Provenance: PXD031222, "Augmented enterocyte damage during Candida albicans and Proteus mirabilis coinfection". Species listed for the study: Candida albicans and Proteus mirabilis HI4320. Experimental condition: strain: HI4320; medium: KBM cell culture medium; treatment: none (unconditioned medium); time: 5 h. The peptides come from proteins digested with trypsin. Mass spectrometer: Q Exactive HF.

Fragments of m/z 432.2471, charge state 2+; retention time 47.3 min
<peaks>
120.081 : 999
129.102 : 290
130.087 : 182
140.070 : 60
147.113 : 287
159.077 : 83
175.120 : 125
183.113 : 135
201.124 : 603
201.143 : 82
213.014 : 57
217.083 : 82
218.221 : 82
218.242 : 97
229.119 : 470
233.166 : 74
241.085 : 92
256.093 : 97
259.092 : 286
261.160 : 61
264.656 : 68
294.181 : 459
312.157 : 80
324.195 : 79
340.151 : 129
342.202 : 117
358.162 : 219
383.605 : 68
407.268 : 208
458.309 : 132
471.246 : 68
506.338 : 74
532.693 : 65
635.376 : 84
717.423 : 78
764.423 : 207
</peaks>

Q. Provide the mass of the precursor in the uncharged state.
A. The calculation (m/z − 1.00728) × 2 returns 862.480 Da.

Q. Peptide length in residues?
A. Its length is 7 residues.

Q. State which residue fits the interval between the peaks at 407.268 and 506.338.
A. Observed 99.070, residue mass 99.068, matched to valine (V).

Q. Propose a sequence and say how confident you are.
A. VEEVLFK
Est. probability: 99%

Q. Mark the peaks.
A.
120.081  immonium F
129.102  y1-H2O
130.087  y1-NH3
147.113  y1
201.124  a2
229.119  b2
233.166  int(LF-CO)
259.092  int(EE)
261.160  int(LF)
294.181  y2
324.195  int(EVL-H2O)
340.151  b3-H2O
342.202  int(EVL)
358.162  b3
407.268  y3
471.246  int(EEVL)
506.338  y4
635.376  y5
764.423  y6

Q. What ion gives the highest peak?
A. mz=120.081; ion=immonium F; description=the immonium ion of phenylalanine

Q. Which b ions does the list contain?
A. b2 and b3.

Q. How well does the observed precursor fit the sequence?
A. Theory gives m/z 432.2473; the error is then -0.4 ppm.